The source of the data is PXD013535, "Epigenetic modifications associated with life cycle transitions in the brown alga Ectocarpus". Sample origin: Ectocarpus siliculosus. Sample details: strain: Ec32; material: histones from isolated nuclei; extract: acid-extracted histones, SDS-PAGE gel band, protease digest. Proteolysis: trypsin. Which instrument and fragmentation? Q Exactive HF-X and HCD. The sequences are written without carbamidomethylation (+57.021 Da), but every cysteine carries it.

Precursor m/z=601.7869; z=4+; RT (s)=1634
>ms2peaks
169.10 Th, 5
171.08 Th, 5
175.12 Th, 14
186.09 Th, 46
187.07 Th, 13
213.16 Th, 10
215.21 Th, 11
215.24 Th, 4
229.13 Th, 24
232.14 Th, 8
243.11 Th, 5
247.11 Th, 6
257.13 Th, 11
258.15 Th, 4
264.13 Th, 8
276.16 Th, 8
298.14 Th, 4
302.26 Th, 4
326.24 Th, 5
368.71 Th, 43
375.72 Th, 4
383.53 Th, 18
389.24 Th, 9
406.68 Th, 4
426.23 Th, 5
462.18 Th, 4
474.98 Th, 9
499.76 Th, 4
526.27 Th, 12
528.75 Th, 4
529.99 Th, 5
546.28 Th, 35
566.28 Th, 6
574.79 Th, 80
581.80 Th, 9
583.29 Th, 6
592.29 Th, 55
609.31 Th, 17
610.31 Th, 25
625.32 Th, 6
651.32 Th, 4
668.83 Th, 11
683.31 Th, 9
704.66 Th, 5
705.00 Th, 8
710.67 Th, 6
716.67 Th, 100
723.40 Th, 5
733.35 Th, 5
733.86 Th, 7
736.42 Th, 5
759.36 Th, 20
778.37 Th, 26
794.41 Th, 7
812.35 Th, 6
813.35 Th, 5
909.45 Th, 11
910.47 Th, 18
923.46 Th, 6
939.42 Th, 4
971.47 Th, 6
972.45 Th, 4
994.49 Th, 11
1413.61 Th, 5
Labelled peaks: 175.12 = y1 +R; 736.42 = y7; 368.71 = y7(2+); 426.23 = y8(2+) +D; 526.27 = y10(2+) +AE; 574.79 = y11(2+) +P; 383.53 = y11(3+); 625.32 = y12(2+) +T; 668.83 = y13(2+) +S; 733.35 = y14(2+) +E; 716.67 = y21(3+); 759.36 = y23(3+) +GA; 778.37 = y24(3+) +G; 186.09 = b3 +AGG; 257.13 = b4 +A; 939.42 = b11; 566.28 = y11-NH3(2+); 229.13 = a4; 169.10 = int AP; 187.07 = int GE; 298.14 = int PAE; 733.86 = y14(2+) isotope
Candidate: AGGAPGR[+14.0157]GEGDESTPAEDGGPPRPR - firm
Modifications: methylation on R7
Cleavages seen: 12 of 24
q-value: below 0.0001
From protein: Hyaluronan/mRNA-binding protein domain-containing protein (Esi_0378_0023, D7FZM3)
Protein's organism: Ectocarpus siliculosus
Observed mass: 2403.118 Da
Residues whose order the peaks leave open: P5-D11, A16-E17, G19-P24